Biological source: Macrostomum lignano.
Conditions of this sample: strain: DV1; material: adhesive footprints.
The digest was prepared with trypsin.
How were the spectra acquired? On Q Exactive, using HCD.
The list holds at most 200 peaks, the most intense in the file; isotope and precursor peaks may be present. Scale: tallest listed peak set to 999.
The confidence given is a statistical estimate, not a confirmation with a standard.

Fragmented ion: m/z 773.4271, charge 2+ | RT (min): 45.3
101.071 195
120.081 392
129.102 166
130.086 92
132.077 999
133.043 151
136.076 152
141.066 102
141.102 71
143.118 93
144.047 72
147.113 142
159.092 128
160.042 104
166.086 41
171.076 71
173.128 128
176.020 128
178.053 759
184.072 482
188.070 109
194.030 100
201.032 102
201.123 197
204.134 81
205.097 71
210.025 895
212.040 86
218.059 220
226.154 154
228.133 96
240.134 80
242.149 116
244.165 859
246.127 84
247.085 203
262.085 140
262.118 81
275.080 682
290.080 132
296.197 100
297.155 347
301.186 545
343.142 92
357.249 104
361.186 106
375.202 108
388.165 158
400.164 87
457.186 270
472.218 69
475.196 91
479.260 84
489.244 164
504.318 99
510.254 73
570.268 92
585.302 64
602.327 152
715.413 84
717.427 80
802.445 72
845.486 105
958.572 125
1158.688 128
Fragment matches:
y1 +K	147.113
y2 +P	244.165
y3 +I	357.249
y4 +F	504.318
y6 +VN	717.427
y7 +Q	845.486
y8 +L	958.572
y10 +SL	1158.688
b2 +[Carbamidomethyl]-GC[Carbamidomethyl]	275.080
b3 +L	388.165
b4 +S	475.196
y1-H2O	129.102
y1-NH3	130.086
y2-H2O	226.154
b4-H2O	457.186
b5-H2O	570.268
a2	247.085
int VNF	361.186
int NFI	375.202
int QVNF	489.244
imm(Q)	101.071
imm(F)	120.081
imm(C(cam))	133.043
Leading candidate: [Carbamidomethyl]-GC[Carbamidomethyl]LSLLQVNFIPK 70%; or other 30%